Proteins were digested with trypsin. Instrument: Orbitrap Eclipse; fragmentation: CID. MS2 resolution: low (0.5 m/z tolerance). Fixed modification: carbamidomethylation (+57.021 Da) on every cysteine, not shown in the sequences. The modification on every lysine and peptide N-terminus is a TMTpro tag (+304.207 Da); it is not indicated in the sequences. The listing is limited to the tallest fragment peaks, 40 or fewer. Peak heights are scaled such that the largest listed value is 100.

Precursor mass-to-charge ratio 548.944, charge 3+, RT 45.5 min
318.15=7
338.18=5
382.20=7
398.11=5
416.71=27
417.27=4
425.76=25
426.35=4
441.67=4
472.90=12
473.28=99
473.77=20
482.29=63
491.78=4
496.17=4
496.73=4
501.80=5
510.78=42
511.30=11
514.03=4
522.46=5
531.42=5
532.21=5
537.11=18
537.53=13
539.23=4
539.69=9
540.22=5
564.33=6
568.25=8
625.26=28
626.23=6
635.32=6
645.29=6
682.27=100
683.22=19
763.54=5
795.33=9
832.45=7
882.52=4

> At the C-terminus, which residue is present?
R = arginine.

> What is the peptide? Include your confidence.
  STAAQSLGGDDYR (99%)

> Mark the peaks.
682.27 y(6)
473.28 b(7)-18^2+
482.29 b(7)^2+
510.78 b(8)^2+
625.26 y(5)
416.71 b(6)-18^2+
425.76 b(6)^2+
683.22 y(6) M+1
795.33 y(7)
539.69 b(9)^2+
568.25 y(4)
832.45 b(6)-18
626.23 y(5) M+1
645.29 b(11)-18^2+
564.33 b(3)
635.32 b(4)
338.18 y(2)
501.80 b(8)-18^2+
398.11 y(7)^2+
763.54 b(5)
441.67 y(8)^2+
882.52 y(8)